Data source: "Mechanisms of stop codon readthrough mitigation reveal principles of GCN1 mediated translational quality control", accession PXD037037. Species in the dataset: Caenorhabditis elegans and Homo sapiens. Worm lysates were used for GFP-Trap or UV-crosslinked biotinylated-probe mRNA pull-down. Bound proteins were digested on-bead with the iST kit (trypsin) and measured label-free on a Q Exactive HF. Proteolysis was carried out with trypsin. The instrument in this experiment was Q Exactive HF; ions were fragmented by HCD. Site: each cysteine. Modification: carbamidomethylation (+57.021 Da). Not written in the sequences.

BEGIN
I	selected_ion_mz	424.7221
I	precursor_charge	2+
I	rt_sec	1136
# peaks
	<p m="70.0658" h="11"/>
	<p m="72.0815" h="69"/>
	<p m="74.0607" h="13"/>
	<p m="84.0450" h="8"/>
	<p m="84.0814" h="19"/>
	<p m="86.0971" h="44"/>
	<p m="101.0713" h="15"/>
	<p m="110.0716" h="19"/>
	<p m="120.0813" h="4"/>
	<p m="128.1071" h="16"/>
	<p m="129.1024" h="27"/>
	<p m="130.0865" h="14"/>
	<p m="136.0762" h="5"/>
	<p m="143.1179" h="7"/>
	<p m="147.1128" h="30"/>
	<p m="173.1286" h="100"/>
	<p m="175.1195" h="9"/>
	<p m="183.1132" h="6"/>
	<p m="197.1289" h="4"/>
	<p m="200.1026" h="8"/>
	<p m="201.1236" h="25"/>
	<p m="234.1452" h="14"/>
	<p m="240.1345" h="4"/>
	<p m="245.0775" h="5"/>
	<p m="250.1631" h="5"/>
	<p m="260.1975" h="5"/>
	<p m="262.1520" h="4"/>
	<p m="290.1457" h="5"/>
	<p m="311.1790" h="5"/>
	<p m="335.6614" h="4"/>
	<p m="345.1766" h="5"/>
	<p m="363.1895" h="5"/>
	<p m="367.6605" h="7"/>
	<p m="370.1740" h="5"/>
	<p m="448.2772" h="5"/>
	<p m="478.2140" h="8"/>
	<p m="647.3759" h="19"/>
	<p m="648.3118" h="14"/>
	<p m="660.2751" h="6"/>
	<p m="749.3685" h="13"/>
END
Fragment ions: {"a2+": 173.1286, "immonium V": 72.0815, "immonium L/I": 86.0971, "y1+": 147.1128, "y1-H2O+": 129.1024, "b2+": 201.1236, "immonium K-NH3": 84.0814, "y1-NH3+": 130.0865, "y2+": 234.1452, "immonium T": 74.0607, "y7+": 749.3685, "immonium E-H2O": 84.0450, "y4+": 478.2140, "b2-H2O+": 183.1132, "y3+": 363.1895, "y3-H2O+": 345.1766, "int(DE)": 245.0775, "b3-H2O+": 240.1345}
Sequence: VTGIDESK
Match confidence: 0.99
PTMs: none
Elemental formula: C35H61N9O15
Theoretical neutral mass: 847.4287 Da
Error: +1.1 ppm
Matched intensity: 69%
Backbone bonds with an ion: 6 of 7
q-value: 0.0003
From protein: Calponin-homology (CH) domain-containing protein (fln-1, U4PBJ9)
Order taken from the database: G3-I4